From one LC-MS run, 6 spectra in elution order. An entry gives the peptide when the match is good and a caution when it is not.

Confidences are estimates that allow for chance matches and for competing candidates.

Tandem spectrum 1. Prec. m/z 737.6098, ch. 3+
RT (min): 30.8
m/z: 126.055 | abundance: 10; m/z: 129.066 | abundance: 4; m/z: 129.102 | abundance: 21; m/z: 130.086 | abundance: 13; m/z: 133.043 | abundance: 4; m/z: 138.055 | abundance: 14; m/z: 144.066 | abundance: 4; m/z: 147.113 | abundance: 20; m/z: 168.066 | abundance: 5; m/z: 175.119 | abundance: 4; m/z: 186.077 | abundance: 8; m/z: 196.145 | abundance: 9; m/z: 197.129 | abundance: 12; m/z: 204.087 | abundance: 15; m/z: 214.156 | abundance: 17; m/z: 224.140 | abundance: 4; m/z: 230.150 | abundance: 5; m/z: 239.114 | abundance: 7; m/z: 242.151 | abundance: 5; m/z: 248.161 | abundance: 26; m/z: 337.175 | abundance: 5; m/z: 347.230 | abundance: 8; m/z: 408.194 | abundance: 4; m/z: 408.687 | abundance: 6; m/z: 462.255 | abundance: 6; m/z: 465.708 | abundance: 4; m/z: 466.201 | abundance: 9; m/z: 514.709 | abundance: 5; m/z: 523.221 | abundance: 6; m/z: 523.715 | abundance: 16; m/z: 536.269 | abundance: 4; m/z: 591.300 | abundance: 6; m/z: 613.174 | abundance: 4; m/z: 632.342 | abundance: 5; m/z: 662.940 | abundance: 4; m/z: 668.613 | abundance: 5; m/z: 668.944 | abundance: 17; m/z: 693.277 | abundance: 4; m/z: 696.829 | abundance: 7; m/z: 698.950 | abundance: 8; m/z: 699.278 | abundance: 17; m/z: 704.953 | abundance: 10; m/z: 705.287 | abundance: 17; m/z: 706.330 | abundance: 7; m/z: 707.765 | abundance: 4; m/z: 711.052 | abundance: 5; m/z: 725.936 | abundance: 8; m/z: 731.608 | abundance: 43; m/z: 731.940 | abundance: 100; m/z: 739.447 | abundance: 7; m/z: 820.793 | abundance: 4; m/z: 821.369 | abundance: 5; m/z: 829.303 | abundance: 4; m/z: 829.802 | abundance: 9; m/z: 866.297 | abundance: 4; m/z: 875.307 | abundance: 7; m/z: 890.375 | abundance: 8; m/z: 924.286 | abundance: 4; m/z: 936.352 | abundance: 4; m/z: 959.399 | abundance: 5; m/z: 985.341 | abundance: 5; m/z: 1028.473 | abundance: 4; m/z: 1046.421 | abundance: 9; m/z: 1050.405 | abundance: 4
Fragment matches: 129.102 is y1-H2O, 130.086 is y1-NH3, 133.043 is Imm-C(cam), 147.113 is y1, 214.156 is a2, 224.140 is b2-H2O, 230.150 is y2-H2O, 239.114 is int. TH, 242.151 is b2, 248.161 is y2, 347.230 is y3, 408.194 is b7-H3PO4²⁺, 462.255 is y4, 465.708 is b8-H3PO4²⁺, 523.221 is b9-H3PO4²⁺, 591.300 is y5, 704.953 is p-H3PO4³⁺, 705.287 is p-H3PO4³⁺ M+1, 706.330 is y6, 731.608 is p-H2O³⁺, 731.940 is p-NH3³⁺, 866.297 is y14²⁺, 890.375 is y8-H2O, 924.286 is b15-NH3²⁺, 936.352 is y16-H3PO4²⁺, 985.341 is y16²⁺, 1050.405 is y9-H2O
Assignment: QLTHT[Phospho]HDDDC[Carbamidomethyl]SDDEDVTK
How sure: 45%
Close rivals: QLTHTHDDDC[Carbamidomethyl]S[Phospho]DDEDVTK [35%]; QLT[Phospho]HTHDDDC[Carbamidomethyl]SDDEDVTK [15%]

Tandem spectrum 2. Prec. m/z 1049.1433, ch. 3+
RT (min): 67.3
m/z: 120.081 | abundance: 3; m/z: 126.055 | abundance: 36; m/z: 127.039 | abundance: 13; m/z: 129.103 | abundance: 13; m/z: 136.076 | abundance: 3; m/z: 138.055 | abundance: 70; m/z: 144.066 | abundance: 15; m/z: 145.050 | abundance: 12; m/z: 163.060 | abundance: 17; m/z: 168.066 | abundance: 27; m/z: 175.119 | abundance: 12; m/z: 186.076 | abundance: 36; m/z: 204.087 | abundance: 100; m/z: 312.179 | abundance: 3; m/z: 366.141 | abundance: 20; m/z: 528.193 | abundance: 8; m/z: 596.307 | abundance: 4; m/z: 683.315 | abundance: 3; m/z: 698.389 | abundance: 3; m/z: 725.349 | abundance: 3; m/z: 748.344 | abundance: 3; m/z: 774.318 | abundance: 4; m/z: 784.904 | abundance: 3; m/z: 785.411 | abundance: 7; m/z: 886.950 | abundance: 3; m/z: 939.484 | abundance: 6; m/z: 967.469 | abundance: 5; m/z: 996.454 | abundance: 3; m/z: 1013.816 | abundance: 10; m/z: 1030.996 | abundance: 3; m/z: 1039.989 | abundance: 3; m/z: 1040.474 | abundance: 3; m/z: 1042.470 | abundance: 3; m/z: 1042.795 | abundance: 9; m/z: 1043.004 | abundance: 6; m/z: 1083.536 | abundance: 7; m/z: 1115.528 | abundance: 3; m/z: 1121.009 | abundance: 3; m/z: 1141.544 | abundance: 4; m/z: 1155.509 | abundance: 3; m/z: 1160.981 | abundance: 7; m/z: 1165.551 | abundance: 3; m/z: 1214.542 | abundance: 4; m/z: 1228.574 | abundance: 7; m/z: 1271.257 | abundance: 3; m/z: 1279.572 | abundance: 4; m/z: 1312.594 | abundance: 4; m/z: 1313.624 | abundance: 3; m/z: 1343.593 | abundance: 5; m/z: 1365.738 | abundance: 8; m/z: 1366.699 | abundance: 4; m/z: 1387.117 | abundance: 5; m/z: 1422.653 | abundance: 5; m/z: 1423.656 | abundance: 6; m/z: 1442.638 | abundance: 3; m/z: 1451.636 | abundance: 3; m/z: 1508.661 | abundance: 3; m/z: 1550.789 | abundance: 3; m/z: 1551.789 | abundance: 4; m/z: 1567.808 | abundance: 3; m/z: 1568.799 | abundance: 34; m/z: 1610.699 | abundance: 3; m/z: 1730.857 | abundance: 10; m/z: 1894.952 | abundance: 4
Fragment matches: 120.081 is Imm-F, 175.119 is y1, 312.179 is y2, 596.307 is y4, 683.315 is y11²⁺, 725.349 is y5, 939.484 is y7, 1040.474 is y18-NH3²⁺, 1042.795 is p-H2O³⁺, 1121.009 is y20²⁺, 1141.544 is y9, 1155.509 is y21-H2O²⁺, 1228.574 is y10, 1279.572 is y23²⁺, 1343.593 is b26²⁺, 1387.117 is y26²⁺, 1442.638 is y27-H2O²⁺, 1451.636 is y27²⁺, 1508.661 is y28²⁺
Assignment: KNESGAETSGSN[Deamidated]SVSVDEHSSDTIEHFHR selected as M+1
How sure: 75%
Close rivals: KNESGAETSGSNSVSVDEHSSDTIEHFHR selected as M+2 [10%]; KN[Deamidated]ESGAETSGSNSVSVDEHSSDTIEHFHR selected as M+1 [5%]

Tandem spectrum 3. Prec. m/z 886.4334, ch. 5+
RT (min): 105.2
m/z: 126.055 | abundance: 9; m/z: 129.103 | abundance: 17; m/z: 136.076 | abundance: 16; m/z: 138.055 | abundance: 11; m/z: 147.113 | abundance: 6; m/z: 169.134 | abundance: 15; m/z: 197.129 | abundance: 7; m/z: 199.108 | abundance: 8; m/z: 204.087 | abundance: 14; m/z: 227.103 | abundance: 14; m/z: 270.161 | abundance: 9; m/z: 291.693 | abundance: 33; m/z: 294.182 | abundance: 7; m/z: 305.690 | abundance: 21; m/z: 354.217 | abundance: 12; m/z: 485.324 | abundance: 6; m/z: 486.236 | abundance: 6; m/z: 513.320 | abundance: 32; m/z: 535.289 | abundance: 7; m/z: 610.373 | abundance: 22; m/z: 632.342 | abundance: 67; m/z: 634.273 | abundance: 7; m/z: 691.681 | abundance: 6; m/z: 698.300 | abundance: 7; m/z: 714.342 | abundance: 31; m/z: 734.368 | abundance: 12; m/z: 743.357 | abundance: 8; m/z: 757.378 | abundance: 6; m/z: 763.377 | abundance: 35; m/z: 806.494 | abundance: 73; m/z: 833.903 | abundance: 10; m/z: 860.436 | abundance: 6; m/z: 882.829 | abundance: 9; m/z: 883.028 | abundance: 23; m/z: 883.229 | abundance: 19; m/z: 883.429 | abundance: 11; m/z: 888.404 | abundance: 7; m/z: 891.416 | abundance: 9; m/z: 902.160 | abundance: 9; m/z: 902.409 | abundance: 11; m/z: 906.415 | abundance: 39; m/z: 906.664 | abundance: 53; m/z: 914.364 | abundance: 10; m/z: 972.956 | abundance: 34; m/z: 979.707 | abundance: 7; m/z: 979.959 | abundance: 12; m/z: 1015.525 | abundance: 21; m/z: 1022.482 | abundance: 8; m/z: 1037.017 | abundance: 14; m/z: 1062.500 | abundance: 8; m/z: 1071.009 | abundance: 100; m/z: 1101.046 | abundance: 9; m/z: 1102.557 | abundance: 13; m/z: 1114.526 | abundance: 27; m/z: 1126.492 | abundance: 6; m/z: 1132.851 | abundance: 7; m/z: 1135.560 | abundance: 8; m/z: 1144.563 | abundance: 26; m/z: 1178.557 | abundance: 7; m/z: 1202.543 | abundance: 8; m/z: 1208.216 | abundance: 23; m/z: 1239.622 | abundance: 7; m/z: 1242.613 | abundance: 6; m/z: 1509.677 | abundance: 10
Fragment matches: 129.103 is y1-H2O, 136.076 is Imm-Y, 147.113 is y1, 169.134 is int. PV-CO, 197.129 is int. PV, 199.108 is int. PE-CO, 227.103 is int. PE, 294.182 is int. PPV, 305.690 is b5²⁺, 354.217 is b6²⁺, 485.324 is a4, 486.236 is int. QPPY, 513.320 is b4, 535.289 is y4, 610.373 is b5, 632.342 is y5, 691.681 is b18³⁺, 714.342 is y19³⁺, 734.368 is b19³⁺, 743.357 is y20³⁺, 763.377 is b20³⁺, 806.494 is b7, 833.903 is y15²⁺, 860.436 is b15²⁺, 882.829 is p-H2O⁵⁺, 883.028 is p-NH3⁵⁺, 883.229 is p-NH3⁵⁺ M+1, 883.429 is p-NH3⁵⁺ M+2, 891.416 is y16²⁺, 972.956 is y17²⁺, 1015.525 is y9, 1022.482 is y18²⁺, 1037.017 is b18²⁺, 1062.500 is y19-NH3²⁺, 1071.009 is y19²⁺, 1101.046 is b19²⁺, 1102.557 is y10, 1114.526 is y20²⁺, 1132.851 is y30³⁺, 1135.560 is b20-H2O²⁺, 1144.563 is b20²⁺, 1178.557 is y21²⁺, 1208.216 is y32³⁺, 1239.622 is y11, 1242.613 is b22²⁺
Assignment: KVVWPPVPETN[Deamidated]GYHNPQQQSPVYDNNAQHSPSAQPPYQK
How sure: 80%
Close rivals: KVVWPPVPETNGYHN[Deamidated]PQQQSPVYDNNAQHSPSAQPPYQK [10%]

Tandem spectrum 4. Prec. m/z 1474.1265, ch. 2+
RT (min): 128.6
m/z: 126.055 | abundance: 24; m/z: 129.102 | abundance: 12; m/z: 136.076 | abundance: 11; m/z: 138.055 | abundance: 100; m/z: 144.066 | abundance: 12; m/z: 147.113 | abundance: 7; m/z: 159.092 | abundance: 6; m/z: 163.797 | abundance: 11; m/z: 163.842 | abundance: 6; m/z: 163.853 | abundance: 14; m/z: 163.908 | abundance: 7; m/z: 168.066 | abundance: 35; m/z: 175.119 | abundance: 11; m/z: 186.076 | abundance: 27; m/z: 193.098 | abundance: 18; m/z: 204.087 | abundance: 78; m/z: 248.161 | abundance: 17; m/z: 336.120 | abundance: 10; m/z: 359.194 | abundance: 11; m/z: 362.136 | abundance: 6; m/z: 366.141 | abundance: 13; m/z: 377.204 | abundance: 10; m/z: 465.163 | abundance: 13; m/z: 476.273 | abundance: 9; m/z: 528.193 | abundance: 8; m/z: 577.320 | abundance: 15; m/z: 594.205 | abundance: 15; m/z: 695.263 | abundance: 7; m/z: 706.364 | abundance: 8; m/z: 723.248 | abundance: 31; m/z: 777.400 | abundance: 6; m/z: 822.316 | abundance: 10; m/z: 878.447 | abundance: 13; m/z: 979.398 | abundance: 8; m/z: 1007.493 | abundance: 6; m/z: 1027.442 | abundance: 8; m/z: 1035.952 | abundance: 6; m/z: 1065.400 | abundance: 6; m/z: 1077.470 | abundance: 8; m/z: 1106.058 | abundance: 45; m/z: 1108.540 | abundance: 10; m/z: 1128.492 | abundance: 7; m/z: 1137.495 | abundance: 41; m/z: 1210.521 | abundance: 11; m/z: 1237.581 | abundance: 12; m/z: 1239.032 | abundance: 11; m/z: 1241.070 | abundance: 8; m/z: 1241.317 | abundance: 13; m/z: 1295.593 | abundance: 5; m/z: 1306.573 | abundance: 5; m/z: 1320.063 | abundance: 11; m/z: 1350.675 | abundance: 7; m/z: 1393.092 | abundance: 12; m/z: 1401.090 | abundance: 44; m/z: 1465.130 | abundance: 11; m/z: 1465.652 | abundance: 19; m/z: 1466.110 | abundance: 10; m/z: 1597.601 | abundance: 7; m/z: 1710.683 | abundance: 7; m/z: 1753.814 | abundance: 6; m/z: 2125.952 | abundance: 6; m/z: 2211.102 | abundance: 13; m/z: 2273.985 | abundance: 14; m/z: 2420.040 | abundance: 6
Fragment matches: 129.102 is y1-H2O, 136.076 is Imm-Y, 147.113 is y1, 193.098 is a1, 248.161 is y2, 336.120 is b2, 359.194 is y3-H2O, 377.204 is y3, 465.163 is b3, 476.273 is y4, 577.320 is y5, 594.205 is b4, 706.364 is y6, 723.248 is b5, 777.400 is y7, 822.316 is b6, 878.447 is y8, 1007.493 is y9, 1065.400 is b8, 1108.540 is y10, 1237.581 is y11, 1306.573 is y22²⁺, 1350.675 is y12, 1401.090 is b23²⁺, 1465.130 is p-H2O²⁺, 1597.601 is b12, 1710.683 is b13, 1753.814 is y15, 2125.952 is y18
Assignment: [Carbamidomethyl]-YDEEEVNEEC[Carbamidomethyl]KDIETETAETVETK
How sure: 65%

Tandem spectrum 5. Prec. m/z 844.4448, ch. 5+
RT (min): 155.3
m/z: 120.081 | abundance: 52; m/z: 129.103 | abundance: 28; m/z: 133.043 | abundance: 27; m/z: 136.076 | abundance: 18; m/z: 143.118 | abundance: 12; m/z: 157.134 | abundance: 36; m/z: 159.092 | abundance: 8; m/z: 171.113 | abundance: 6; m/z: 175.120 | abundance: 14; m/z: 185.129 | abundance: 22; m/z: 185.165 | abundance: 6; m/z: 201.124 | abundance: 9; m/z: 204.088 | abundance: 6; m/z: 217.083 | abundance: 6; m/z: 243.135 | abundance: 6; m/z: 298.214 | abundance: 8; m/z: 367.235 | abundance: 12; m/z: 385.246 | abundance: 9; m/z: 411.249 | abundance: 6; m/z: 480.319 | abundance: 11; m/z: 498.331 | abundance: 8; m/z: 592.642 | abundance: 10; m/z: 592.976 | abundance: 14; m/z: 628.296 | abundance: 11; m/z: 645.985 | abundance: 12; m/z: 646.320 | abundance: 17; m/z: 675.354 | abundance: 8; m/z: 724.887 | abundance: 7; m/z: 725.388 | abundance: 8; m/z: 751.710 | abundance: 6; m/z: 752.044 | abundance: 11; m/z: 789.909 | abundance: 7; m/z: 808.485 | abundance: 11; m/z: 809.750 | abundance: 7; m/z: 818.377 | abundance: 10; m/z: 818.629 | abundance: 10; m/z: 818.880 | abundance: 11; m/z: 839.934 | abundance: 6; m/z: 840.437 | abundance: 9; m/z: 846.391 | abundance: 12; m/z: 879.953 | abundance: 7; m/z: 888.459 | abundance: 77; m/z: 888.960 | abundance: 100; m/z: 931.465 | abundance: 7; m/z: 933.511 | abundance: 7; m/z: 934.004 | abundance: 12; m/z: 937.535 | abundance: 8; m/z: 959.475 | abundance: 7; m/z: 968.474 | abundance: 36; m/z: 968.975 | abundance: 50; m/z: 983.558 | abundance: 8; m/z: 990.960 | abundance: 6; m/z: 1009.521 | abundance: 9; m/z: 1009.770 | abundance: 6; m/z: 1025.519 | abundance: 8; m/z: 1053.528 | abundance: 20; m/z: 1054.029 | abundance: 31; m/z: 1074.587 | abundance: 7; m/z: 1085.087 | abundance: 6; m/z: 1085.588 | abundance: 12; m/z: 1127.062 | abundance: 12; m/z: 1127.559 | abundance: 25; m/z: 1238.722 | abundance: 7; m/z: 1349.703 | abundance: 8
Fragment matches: 120.081 is Imm-F, 133.043 is Imm-C(cam), 143.118 is int. GI-CO, 157.134 is a2, 171.113 is int. GI, 175.120 is y1, 185.129 is b2, 201.124 is int. IS, 298.214 is b3, 367.235 is b4-H2O, 385.246 is b4, 411.249 is y3, 480.319 is b5-H2O, 498.331 is b5, 592.642 is y17³⁺, 592.976 is y17³⁺ M+1, 628.296 is int. PSTQVD, 645.985 is y18³⁺, 646.320 is y18³⁺ M+1, 675.354 is y13²⁺, 724.887 is y14²⁺, 725.388 is y14²⁺ M+1, 751.710 is y21³⁺, 752.044 is y21³⁺ M+1, 808.485 is y8, 839.934 is y16²⁺, 840.437 is y16²⁺ M+1, 879.953 is y17-NH3²⁺, 888.459 is y17²⁺, 888.960 is y17²⁺ M+1, 933.511 is b17²⁺, 934.004 is b17²⁺ M+1, 959.475 is y18-H2O²⁺, 968.474 is y18²⁺, 968.975 is y18²⁺ M+1, 1053.528 is y20²⁺, 1054.029 is y20²⁺ M+1, 1074.587 is y10, 1085.087 is b20²⁺, 1085.588 is b20²⁺ M+1, 1127.062 is y21²⁺, 1127.559 is y21²⁺ M+1, 1238.722 is b11, 1349.703 is y13
Assignment: AIISLLQNEQKPSTQVDVFGIC[Carbamidomethyl]PTEVSTSHEGGAVIVHR selected as M+1
How sure: 70%
Close rivals: AIISLLQN[Deamidated]EQKPSTQVDVFGIC[Carbamidomethyl]PTEVSTSHEGGAVIVHR [10%]

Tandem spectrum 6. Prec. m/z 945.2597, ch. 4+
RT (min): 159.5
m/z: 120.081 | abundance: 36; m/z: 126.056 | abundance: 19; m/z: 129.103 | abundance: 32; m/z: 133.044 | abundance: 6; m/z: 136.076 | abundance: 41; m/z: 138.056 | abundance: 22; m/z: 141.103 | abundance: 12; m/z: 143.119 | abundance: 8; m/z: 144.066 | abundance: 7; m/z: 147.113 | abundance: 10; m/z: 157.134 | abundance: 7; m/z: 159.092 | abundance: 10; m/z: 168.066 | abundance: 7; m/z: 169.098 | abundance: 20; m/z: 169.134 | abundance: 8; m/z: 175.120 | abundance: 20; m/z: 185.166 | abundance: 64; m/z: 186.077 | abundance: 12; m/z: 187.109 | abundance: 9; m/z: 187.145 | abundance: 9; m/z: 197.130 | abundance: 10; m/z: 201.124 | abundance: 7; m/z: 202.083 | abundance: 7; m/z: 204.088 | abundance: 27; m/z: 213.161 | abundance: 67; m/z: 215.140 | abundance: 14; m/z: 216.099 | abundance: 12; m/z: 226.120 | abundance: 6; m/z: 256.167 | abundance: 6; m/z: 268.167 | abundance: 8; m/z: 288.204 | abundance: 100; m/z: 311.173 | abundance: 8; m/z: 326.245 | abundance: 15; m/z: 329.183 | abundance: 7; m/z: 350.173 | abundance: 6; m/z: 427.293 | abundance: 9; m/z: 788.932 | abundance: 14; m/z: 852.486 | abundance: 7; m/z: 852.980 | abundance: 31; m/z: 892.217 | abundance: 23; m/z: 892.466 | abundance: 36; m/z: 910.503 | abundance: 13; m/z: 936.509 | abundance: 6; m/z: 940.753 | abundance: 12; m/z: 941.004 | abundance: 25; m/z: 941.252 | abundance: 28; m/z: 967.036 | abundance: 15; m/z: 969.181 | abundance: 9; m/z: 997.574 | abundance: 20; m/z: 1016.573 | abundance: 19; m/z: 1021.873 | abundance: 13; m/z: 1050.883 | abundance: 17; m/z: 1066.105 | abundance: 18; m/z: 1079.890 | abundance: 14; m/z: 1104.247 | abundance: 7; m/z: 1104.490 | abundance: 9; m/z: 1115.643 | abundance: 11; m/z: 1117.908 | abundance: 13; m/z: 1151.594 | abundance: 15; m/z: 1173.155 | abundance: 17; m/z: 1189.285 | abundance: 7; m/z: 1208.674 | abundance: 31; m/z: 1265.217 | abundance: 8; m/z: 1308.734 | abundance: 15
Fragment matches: 133.044 is Imm-C(cam), 175.120 is y1, 185.166 is a2, 187.145 is int. LT-CO, 197.130 is int. LT-H2O, 201.124 is int. SI, 202.083 is int. NS, 213.161 is b2, 215.140 is int. LT, 216.099 is int. TN, 268.167 is int. GPI, 288.204 is y2, 311.173 is int. LTN-H2O, 326.245 is b3, 329.183 is int. LTN, 427.293 is b4, 788.932 is y14²⁺, 852.980 is y15²⁺, 892.217 is y33⁴⁺, 892.466 is y33⁴⁺ M+1, 940.753 is p-H2O⁴⁺, 941.004 is p-NH3⁴⁺, 941.252 is p-NH3⁴⁺ M+1, 967.036 is y17²⁺, 969.181 is y26³⁺, 997.574 is y9, 1016.573 is y18²⁺, 1021.873 is y28³⁺, 1050.883 is y29³⁺, 1066.105 is y19²⁺, 1079.890 is y30³⁺, 1115.643 is y20²⁺, 1117.908 is y31³⁺, 1151.594 is y32³⁺, 1173.155 is y21²⁺, 1189.285 is y33³⁺, 1208.674 is y22²⁺, 1265.217 is y23²⁺, 1308.734 is y24²⁺
Assignment: LVLTNSSGTC[Carbamidomethyl]ESIADVVVLDKPNRPN[Deamidated]GPIEVVDIR
How sure: 85%
Close rivals: LVLTNSSGTC[Carbamidomethyl]ESIADVVVLDKPN[Deamidated]RPNGPIEVVDIR [10%]
Formula: C162H273N45O56S | Mass error: +12.7 ppm | Stretches of unproven order: L1-V2, G8-T9, C10-E11, L19-D20, P22-N26, G27-D33

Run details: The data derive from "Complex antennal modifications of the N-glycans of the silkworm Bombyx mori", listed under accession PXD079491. Species of origin: Bombyx mori. Silkworm proteins, HILIC-enriched and trypsin-digested in solution (or gel bands in-gel digested), run on an Ultimate 3000 nano-HPLC with PepMap precolumn and a Q Exactive HF by LC-MS/MS. Sample details: extract: HILIC glycopeptide enrichment, trypsin in-solution digest. Peptides were produced with trypsin as the protease. Spectra from Q Exactive HF, fragmentation method HCD.